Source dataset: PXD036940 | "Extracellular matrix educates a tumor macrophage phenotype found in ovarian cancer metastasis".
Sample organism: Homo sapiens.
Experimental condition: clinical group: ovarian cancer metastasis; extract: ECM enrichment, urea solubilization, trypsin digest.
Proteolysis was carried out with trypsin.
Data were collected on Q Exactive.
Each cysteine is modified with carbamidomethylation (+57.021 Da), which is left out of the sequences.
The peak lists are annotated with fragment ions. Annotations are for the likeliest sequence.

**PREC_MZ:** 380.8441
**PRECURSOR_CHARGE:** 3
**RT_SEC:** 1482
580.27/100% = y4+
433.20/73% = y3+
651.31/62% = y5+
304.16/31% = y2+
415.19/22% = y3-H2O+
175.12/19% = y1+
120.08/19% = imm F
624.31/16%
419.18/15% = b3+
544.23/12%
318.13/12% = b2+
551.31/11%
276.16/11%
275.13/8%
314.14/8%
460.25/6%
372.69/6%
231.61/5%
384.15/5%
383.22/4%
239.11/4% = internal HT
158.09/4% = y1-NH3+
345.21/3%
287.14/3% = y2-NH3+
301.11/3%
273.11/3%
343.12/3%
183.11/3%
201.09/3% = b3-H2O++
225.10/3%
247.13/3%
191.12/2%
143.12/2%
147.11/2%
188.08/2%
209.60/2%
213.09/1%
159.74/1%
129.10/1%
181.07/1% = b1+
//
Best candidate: (carb)-HHTAAFEER
Confidence in the match: highly likely
Modifications: carbamylation on the N-terminus; Formula: C48H69N17O16; Monoisotopic mass: 1139.5108 Da; Share of listed intensity explained: 74%; Bond coverage: 8 of 8; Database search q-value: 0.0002; Source protein: Plectin (PLEC, Q15149); Location: 434-442; Measured neutral mass: 1139.510 Da; Residues the ladder does not order: none